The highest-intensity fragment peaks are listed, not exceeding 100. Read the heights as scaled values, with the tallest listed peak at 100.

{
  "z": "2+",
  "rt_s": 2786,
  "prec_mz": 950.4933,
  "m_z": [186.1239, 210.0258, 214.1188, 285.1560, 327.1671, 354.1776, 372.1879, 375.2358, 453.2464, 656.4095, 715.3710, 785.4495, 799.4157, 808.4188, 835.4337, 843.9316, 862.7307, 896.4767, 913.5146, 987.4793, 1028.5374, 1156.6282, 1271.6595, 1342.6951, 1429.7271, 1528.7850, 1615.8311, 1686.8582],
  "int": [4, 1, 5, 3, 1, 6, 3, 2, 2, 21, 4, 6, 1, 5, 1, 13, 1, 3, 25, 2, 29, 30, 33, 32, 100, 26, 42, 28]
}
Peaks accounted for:
ion	m/z
y3	375.24
y6	656.41
y7	785.45
y8	913.51
y9	1028.54
y10	1156.63
y11	1271.66
y12	1342.70
y13	1429.73
y13++	715.37
y14	1528.79
y15	1615.83
y15++	808.42
y16	1686.86
y16++	843.93
b2	214.12
b3	285.16
b4	372.19
b10	987.48
y8-NH3	896.48
y15-H2O++	799.42
b4-H2O	354.18
b5-H2O	453.25
a2	186.12
Putative IDs:
1. NVASVSADKDQEPALVTR - 99%
Mods: none
Error: +1.2 ppm
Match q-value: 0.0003
Species: Chlamydomonas reinhardtii
Observed mass: 1898.972 Da
Residues whose order the peaks leave open: N1-V2, P13-L15, V16-R18

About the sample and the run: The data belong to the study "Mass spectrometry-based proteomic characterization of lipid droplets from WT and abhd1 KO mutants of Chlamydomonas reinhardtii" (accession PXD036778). Sample species: Chlamydomonas reinhardtii. The sample: material: isolated lipid droplets; treatment: nitrogen starvation; genotype: wild type. The proteins were cleaved with trypsin. MS instrument: Q Exactive HF.